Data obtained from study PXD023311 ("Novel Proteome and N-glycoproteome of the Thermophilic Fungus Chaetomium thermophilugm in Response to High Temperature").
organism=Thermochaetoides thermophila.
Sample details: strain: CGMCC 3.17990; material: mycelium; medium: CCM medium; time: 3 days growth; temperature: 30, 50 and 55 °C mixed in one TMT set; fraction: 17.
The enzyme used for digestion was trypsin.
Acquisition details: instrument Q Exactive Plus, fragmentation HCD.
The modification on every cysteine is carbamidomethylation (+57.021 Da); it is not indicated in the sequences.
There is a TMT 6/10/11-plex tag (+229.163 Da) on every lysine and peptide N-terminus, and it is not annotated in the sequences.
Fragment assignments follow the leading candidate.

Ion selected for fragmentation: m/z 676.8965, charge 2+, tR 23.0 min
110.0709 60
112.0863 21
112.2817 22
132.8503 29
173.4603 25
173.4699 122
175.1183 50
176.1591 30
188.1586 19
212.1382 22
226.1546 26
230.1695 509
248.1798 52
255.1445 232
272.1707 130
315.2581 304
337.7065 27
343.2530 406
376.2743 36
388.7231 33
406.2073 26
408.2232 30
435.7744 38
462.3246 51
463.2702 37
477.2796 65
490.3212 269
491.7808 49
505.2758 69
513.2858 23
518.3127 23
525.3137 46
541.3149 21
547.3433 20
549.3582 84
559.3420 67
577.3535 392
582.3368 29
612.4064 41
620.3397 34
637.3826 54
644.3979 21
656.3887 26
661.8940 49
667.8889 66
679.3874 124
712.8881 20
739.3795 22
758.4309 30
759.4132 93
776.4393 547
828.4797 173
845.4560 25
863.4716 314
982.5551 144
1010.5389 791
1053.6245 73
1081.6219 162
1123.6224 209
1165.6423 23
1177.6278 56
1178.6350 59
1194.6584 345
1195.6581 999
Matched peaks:
y1 +R	175.1183
y2 +P	272.1707
y5 +PGV	525.3137
y6 +G	582.3368
y7 +P	679.3874
y8 +P	776.4393
y8²⁺	388.7231
y9 +S	863.4716
y10 +F	1010.5389
b1 +I	343.2530
b2 +F	490.3212
b3 +S	577.3535
b6 +PPG	828.4797
b8 +PG	982.5551
b9 +V	1081.6219
y2-NH3	255.1445
y8-NH3	759.4132
y9-H2O	845.4560
b3-H2O	559.3420
b4-H2O	656.3887
a1	315.2581
a2	462.3246
a3	549.3582
a9	1053.6245
prec-H2O²⁺	667.8889
int PPGPG	406.2073
int PGPGV	408.2232
int PPGPGV	505.2758
imm R-NH3	112.0863
tag ion	230.1695
Proposed sequence: IFSPPGPGVPR (very high)
Mods: only the fixed ones
Molecular formula: C61[13C]4H102N15[15N]O15
Explained intensity: 66%
Bond coverage: 9 of 10
Source protein: SGNH hydrolase-type esterase domain-containing protein (CTHT_0024070, G0S548)
Residues the ladder does not order: P7-G8